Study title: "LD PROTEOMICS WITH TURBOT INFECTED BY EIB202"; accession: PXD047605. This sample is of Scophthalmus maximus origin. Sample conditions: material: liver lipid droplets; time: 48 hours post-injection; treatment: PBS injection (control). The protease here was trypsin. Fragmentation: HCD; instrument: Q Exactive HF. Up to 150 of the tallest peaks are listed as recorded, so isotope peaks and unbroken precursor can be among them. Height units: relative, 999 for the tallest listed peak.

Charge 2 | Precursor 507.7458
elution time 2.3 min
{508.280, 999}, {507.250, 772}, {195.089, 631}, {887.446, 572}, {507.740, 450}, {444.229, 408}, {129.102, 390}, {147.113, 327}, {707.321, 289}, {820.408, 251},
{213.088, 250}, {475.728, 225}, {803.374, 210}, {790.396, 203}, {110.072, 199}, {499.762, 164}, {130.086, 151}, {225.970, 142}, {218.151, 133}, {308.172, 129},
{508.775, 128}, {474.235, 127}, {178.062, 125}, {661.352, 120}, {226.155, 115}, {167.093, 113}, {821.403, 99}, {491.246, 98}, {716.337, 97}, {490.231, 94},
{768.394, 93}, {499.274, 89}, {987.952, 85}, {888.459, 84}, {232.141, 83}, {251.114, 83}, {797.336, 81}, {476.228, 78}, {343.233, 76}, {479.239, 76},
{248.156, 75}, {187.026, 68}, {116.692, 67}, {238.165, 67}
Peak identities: 147.113 -> y1 | 218.151 -> y2 | 491.246 -> y5 | 707.321 -> y7 | 820.408 -> y8 | 479.239 -> y9^2 | 195.089 -> b2 | 308.172 -> b3 | 797.336 -> b8 | 129.102 -> y1-H2O | 130.086 -> y1-NH3 | 803.374 -> y8-NH3 | 167.093 -> a2 | 110.072 -> imm. H | 821.403 -> y8 13C
Matches:
1. GHISEASDAK [0.99]
Modifications: none; Calculated monoisotopic mass: 1013.4778 Da; Precursor error: -0.7 ppm; Share of listed intensity explained: 35%; Measured neutral mass: 1013.477 Da; Order not fixed by the main ion series: S4-E5, A6-D8